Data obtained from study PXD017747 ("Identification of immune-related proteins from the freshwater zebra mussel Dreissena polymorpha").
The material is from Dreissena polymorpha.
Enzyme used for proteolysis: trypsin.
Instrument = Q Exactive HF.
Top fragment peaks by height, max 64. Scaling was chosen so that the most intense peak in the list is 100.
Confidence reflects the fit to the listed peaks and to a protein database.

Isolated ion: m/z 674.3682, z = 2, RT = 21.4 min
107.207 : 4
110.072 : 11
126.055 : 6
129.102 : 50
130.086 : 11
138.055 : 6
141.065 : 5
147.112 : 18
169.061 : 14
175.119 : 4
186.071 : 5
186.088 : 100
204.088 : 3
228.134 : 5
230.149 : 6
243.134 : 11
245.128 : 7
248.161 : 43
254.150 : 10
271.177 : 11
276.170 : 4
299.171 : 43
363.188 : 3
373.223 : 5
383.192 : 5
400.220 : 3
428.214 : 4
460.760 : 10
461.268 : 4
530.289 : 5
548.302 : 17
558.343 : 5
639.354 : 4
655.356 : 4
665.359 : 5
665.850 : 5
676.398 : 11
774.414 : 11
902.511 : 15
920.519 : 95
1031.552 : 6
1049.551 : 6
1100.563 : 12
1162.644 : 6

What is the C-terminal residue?
Lysine, K.

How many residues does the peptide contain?
Peptide length = 12 residues.

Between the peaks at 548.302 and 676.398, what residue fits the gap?
Between the peaks lies a gap of 128.096, matching lysine (K), for which the residue mass is 128.095.

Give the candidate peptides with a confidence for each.
ANLEPFKGKDTK
Reliability: 0.99
Also possible: -

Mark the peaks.
129.102,y1-H2O+
130.086,y1-NH3+
147.112,y1+
169.061,b2-NH3+
186.088,b2+
228.134,int(NL)
230.149,y2-H2O+
243.134,int(LE)
245.128,int(PF)
248.161,y2+
271.177,a3+
276.170,int(FK)
299.171,b3+
363.188,y3+
373.223,int(PFK)
400.220,a4+
428.214,b4+
460.760,y8++
530.289,y5-H2O+
548.302,y5+
558.343,int(PFKGK)
665.359,p-H2O++
665.850,p-NH3++
676.398,y6+
902.511,y8-H2O+
920.519,y8+
1031.552,y9-H2O+
1049.551,y9+
1100.563,b10+
1162.644,y10+